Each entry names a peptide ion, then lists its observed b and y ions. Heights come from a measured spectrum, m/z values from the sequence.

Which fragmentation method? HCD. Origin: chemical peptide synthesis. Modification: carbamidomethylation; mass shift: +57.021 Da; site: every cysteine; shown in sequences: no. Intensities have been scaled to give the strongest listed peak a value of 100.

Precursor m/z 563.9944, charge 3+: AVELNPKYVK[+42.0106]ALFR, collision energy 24
171.113 (14%) = b(2)+
300.155 (6%) = b(3)+
322.187 (2%) = y(2)+
338.711 (2%) = y(5)++
413.239 (2%) = b(4)+
435.271 (2%) = y(3)+
506.309 (6%) = y(4)+
527.282 (1%) = b(5)+
533.824 (2%) = y(8)++
582.350 (24%) = y(9)++
639.372 (18%) = y(10)++
676.414 (4%) = y(5)+
695.914 (24%) = y(11)++
760.435 (100%) = y(12)++
775.482 (2%) = y(6)+
809.969 (4%) = y(13)++
915.493 (2%) = b(8)+
938.546 (4%) = y(7)+
1163.693 (2%) = y(9)+

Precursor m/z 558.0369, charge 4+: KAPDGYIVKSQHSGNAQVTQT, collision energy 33
120.066 (100%) = y(1)+
200.139 (43%) = b(2)+
248.124 (26%) = y(2)+
349.172 (6%) = y(3)+
373.198 (6%) = b(7)++
412.219 (17%) = b(4)+
442.238 (6%) = b(12)+++
469.241 (11%) = b(5)+
471.249 (3%) = b(13)+++
490.256 (3%) = b(14)+++
528.271 (43%) = b(15)+++
551.950 (80%) = b(16)+++
594.636 (74%) = b(17)+++
627.659 (6%) = b(18)+++
632.304 (26%) = b(6)+
647.336 (3%) = y(6)+
661.341 (9%) = b(19)+++
662.854 (9%) = b(12)++
693.342 (3%) = y(13)++
706.370 (3%) = b(13)++
734.881 (3%) = b(14)++
745.388 (20%) = b(7)+
791.902 (40%) = b(15)++
827.421 (51%) = b(16)++
844.456 (9%) = b(8)+
891.450 (46%) = b(17)++
940.984 (6%) = b(18)++

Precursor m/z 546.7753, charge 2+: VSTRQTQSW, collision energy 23
187.108 (12%) = b(2)+
205.097 (58%) = y(1)+
292.129 (100%) = y(2)+
401.214 (10%) = b(7)++
420.188 (7%) = y(3)+
444.257 (6%) = b(4)+
444.730 (29%) = b(8)++
453.725 (3%) = y(7)++
497.241 (6%) = y(8)++
521.235 (4%) = y(4)+
572.315 (7%) = b(5)+
649.294 (2%) = y(5)+
673.363 (11%) = b(6)+
801.421 (53%) = b(7)+
805.395 (2%) = y(6)+
888.453 (37%) = b(8)+
906.443 (10%) = y(7)+
993.475 (7%) = y(8)+

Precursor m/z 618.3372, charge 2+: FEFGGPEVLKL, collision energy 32
132.102 (3%) = y(1)+
260.197 (29%) = y(2)+
277.118 (80%) = b(2)+
349.726 (4%) = y(6)++
373.281 (12%) = y(3)+
378.237 (3%) = y(7)++
424.187 (3%) = b(3)+
472.349 (6%) = y(4)+
480.282 (4%) = y(9)++
601.392 (1%) = y(5)+
698.445 (11%) = y(6)+
755.466 (15%) = y(7)+
764.325 (3%) = b(7)+
812.488 (48%) = y(8)+
863.393 (3%) = b(8)+
959.556 (100%) = y(9)+
976.477 (2%) = b(9)+
1088.599 (13%) = y(10)+

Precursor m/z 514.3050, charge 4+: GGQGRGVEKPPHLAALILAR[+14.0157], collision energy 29
115.050 (5%) = b(2)+
187.132 (2%) = y(3)++
189.135 (13%) = y(1)+
243.109 (2%) = b(3)+
243.674 (3%) = y(4)++
260.172 (20%) = y(2)+
371.186 (3%) = b(8)++
373.256 (61%) = y(3)+
400.879 (21%) = b(12)+++
438.574 (31%) = b(13)+++
462.253 (42%) = b(14)+++
485.932 (47%) = b(15)+++
486.340 (49%) = y(4)+
496.324 (3%) = y(9)++
523.627 (4%) = b(16)+++
593.377 (28%) = y(11)++
599.424 (28%) = y(5)+
600.815 (100%) = b(12)++
604.704 (31%) = y(17)+++
612.321 (10%) = b(7)+
647.390 (22%) = y(18)+++
666.397 (3%) = y(19)+++
670.461 (42%) = y(6)+
692.876 (5%) = b(14)++
728.394 (37%) = b(15)++
741.364 (16%) = b(8)+
741.498 (34%) = y(7)+
784.936 (56%) = b(16)++
841.478 (12%) = b(17)++
854.582 (3%) = y(8)+
869.459 (3%) = b(9)+

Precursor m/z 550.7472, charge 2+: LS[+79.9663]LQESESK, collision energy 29
147.113 (13%) = y(1)+
234.145 (60%) = y(2)+
281.090 (18%) = b(2)+
354.164 (14%) = y(6)++
363.187 (11%) = y(3)+
410.706 (6%) = y(7)++
450.219 (68%) = y(4)+
579.262 (98%) = y(5)+
707.321 (100%) = y(6)+
820.405 (46%) = y(7)+
987.403 (28%) = y(8)+